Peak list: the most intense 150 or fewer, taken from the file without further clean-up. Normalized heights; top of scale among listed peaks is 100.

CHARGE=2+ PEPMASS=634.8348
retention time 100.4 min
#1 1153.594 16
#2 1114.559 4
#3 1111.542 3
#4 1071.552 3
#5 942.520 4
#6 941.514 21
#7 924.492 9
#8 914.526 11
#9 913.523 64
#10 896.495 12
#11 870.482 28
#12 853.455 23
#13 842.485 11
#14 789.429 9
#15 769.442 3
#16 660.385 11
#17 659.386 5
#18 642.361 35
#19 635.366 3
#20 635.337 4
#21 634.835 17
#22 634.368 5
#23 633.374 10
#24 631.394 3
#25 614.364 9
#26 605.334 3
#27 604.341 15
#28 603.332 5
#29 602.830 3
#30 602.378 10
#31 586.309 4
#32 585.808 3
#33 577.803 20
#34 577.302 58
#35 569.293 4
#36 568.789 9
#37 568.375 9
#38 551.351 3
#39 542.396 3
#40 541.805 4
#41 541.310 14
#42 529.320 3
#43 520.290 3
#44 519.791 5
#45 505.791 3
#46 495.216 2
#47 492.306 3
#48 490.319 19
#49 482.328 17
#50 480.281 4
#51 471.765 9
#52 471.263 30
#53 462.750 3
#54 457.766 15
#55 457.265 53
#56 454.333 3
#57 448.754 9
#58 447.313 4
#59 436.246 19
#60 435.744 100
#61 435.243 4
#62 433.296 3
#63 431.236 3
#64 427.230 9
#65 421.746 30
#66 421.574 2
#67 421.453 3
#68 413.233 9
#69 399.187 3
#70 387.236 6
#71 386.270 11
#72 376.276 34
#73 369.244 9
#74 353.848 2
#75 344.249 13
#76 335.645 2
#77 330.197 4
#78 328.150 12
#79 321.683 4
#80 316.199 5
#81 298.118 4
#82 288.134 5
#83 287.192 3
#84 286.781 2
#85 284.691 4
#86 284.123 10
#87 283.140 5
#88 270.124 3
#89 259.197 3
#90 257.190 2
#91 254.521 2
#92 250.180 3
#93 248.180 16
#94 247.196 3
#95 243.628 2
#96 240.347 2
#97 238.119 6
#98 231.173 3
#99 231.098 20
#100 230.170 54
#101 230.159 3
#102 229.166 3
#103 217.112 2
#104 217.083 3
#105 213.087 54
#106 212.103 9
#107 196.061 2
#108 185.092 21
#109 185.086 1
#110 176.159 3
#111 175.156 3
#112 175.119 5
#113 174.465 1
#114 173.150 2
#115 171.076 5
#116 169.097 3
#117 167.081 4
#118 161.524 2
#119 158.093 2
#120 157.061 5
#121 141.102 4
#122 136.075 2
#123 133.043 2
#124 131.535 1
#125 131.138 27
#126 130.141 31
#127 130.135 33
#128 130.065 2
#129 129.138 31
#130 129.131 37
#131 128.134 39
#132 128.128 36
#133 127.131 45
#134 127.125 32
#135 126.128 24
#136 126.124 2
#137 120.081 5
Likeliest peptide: (tmt)-RIC(cam)PNAPDP (prob. 0.98)
Explained intensity: 67% | Cleavages seen: 6 of 8 | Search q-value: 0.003 | Protein's organism: Homo sapiens
Peak identities:
mz,ion
435.744,b(5)^2+
913.523,a(6)
577.302,b(8)^2+
213.087,y(2)-H2O
230.170,tag ion
127.131,reporter
128.134,reporter
129.131,reporter
128.128,reporter
642.361,b(3)-NH3
130.135,reporter
127.125,reporter
129.138,reporter
130.141,reporter
471.263,b(6)^2+
870.482,b(5)
131.138,reporter
126.128,reporter
853.455,b(5)-NH3
941.514,b(6)
577.803,b(8)^2+ iso1
231.098,y(2)
436.246,b(5)^2+ iso1
634.835,precursor^2+
482.328,b(2)-NH3
1153.594,b(8)
328.150,y(3)
914.526,a(6) iso1
842.485,a(5)
386.270,b(1)
284.123,internal APD
427.230,b(5)-NH3^2+
212.103,internal PN
924.492,b(6)-NH3
568.789,b(8)-NH3^2+
471.765,b(6)^2+ iso1
659.386,b(3)
519.791,b(7)^2+
283.140,internal PNA
141.102,internal AP-CO
942.520,b(6) iso1
569.293,b(8)-NH3^2+ iso1
635.337,precursor^2+ iso1
631.394,a(3)
231.173,tag ion iso1
520.290,b(7)^2+ iso1
462.750,b(6)-NH3^2+
169.097,internal AP
399.187,y(4)
495.216,y(5)-H2O
133.043,immonium C(cam)
126.124,reporter

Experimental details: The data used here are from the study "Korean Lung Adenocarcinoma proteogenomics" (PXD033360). Sample from Homo sapiens. The sample: material: lung tissue; clinical group: never-smoker lung adenocarcinoma without EGFR or ALK alteration; extract: tryptic peptides, high-pH reversed-phase fraction, global proteome; fraction: 8. Digestion protease: trypsin. The measurements used Q Exactive as the mass spectrometer and HCD for fragmentation.